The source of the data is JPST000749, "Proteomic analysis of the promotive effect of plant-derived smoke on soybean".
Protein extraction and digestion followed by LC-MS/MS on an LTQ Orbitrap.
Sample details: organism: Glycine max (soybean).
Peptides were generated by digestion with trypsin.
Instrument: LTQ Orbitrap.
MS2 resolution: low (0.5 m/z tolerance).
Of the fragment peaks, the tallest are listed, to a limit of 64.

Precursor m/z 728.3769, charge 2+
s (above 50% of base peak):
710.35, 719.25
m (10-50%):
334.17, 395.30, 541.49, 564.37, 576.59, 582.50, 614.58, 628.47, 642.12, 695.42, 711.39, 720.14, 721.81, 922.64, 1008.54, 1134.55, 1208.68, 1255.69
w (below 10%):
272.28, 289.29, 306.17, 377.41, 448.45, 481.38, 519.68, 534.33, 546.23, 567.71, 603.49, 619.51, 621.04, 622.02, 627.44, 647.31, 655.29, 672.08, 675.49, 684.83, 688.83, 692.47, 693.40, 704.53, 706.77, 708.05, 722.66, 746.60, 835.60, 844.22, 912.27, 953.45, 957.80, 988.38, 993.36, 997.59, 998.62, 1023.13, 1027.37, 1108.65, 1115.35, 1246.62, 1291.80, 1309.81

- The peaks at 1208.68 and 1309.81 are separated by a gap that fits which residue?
  The observed gap, 101.13, agrees with the residue mass of threonine (T), 101.05.

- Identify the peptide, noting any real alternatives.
  * TVFWSSTAQSLTK	almost certain, 99%

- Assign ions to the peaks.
  448.45 [y4]; 534.33 [b4]; 576.59 [y5]; 603.49 [b5-H2O]; 628.47 [y11^2]; 719.25 [precursor-H2O^2]; 835.60 [y8]; 922.64 [y9]; 1008.54 [b9]; 1108.65 [y10]; 1208.68 [b11]; 1255.69 [y11]; 1291.80 [b12-H2O]; 1309.81 [b12]

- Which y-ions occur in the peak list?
  y4, y5, y8, y9, y10 and y11.

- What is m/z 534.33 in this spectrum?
  Peak m/z 534.33 -> b4: the first 4 residues (TVFW), charge 1+.

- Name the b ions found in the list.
  b4, b9, b11 and b12.

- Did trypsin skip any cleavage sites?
  Zero.